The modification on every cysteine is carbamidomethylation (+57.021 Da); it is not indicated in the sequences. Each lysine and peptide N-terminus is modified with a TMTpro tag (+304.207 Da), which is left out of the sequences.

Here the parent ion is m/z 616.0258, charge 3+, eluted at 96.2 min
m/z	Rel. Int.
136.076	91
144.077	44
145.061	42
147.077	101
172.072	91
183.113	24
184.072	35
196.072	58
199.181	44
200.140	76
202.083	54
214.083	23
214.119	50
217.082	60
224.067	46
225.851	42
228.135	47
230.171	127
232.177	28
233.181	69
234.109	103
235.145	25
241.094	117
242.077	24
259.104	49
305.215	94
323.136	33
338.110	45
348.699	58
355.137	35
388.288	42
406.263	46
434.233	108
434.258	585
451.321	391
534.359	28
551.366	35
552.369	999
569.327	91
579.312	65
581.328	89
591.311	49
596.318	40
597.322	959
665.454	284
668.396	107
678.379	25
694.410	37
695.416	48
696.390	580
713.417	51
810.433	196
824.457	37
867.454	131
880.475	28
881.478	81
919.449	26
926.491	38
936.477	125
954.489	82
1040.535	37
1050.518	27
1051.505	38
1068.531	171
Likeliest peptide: EYVNGSNLITK
Est. probability: 0.99
Lower-ranked matches: none
Elemental formula: C70[13C]14H138N16[15N]4O25; Theoretical neutral mass: 1845.0493 Da; Mass error: +3.4 ppm; Source protein: SLIT-ROBO Rho GTPase activating protein 3 (Srgap3, A0A8I6GHT9); Protein positions: 445-455; Precursor neutral mass: 1845.056 Da; Residues the ladder does not order: none
Peak labels: [(552.369, "y(2)"), (597.322, "b(2)"), (434.258, "b(1)"), (696.390, "b(3)"), (451.321, "y(1)"), (665.454, "y(3)"), (810.433, "b(4)"), (1068.531, "b(7)"), (867.454, "b(5)"), (936.477, "b(6)-H2O"), (241.094, "internal-NGS-H2O"), (668.396, "a(3)"), (305.215, "whole tag"), (569.327, "a(2)"), (136.076, "Imm-Y"), (172.072, "internal-NG"), (954.489, "b(6)"), (200.140, "internal-NL-CO"), (579.312, "b(2)-H2O"), (202.083, "internal-SN"), (214.119, "internal-VN"), (259.104, "internal-NGS"), (228.135, "internal-NL"), (406.263, "a(1)"), (144.077, "internal-NG-CO"), (145.061, "internal-GS"), (1051.505, "b(7)-NH3"), (926.491, "a(6)"), (1040.535, "a(7)"), (184.072, "internal-SN-H2O"), (534.359, "y(2)-H2O"), (1050.518, "b(7)-H2O"), (678.379, "b(3)-H2O")]

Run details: Species sampled: Rattus norvegicus. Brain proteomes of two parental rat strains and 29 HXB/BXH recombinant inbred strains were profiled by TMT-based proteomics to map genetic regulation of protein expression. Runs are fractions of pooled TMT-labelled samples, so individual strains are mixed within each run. Conditions of this sample: material: whole brain. The digest was prepared with trypsin. The spectra come from Orbitrap Fusion, and fragmentation was by HCD.